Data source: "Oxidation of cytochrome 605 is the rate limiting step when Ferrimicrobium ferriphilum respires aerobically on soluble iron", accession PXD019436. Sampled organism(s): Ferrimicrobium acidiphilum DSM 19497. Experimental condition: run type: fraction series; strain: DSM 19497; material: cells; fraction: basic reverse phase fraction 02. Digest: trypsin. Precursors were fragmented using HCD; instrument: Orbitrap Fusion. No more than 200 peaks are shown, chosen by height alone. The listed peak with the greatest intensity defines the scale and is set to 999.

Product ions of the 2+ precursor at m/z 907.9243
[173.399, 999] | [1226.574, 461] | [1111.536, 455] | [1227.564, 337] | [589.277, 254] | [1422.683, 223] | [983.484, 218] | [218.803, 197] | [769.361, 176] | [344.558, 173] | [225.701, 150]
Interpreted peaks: 589.28 y6; 769.36 b7; 983.48 b9 +TL; 1111.54 b10 +Q; 1226.57 b11 +D; 1422.68 b13 +PV
Candidates, best first:
1. ATQTHETTLQDPVDTSA 90%
Elemental formula: C74H119N21O32
Monoisotopic mass: 1813.8330 Da
Precursor error: +0.6 ppm
Explained intensity: 49%
Backbone bonds with an ion: 5 of 16
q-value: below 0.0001
Species: Ferrimicrobium acidiphilum
Observed mass: 1813.834 Da